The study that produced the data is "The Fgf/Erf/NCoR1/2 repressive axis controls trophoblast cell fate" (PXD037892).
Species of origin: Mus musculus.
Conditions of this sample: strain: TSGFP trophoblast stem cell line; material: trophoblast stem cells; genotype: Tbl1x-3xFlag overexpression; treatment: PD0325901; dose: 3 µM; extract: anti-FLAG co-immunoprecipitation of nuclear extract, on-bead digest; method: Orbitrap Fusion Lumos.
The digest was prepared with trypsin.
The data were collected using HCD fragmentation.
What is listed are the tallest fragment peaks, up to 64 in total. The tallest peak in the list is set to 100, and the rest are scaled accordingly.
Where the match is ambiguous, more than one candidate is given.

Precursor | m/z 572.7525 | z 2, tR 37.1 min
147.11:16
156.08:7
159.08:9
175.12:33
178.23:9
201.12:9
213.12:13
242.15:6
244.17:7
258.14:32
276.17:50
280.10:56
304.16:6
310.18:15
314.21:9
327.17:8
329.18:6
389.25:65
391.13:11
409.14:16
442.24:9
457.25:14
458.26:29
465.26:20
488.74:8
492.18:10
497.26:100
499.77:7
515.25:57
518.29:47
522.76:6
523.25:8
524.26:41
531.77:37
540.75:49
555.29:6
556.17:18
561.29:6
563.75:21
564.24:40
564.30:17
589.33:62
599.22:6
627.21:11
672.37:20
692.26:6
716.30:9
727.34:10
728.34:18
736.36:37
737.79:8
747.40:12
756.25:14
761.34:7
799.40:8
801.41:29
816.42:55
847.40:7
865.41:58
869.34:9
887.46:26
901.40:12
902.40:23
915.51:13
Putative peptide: C(triox)KEM(ox)AELTR (0.90)
Chemical formula: C43H77N13O19S2
Error: +0.4 ppm
Share of listed intensity explained: 60%
Backbone bonds with an ion: 8 of 8
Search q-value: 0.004
Order not shown by the fragments: none
Marked peaks: 175.12 y1; 258.14 internal KE; 276.17 y2; 280.10 b2; 389.25 y3; 391.13 b3-18; 409.14 b3; 465.26 y8-64^2; 488.74 y8-17^2; 492.18 b4-64; 497.26 y8^2; 518.29 y4; 540.75 precursor-64^2; 556.17 b4; 563.75 precursor-18^2; 564.24 precursor-17^2; 589.33 y5; 599.22 a5; 627.21 b5; 672.37 y6-64; 692.26 b6-64; 736.36 y6; 756.25 b6; 801.41 y7-64; 847.40 y7-18; 865.41 y7; 869.34 b7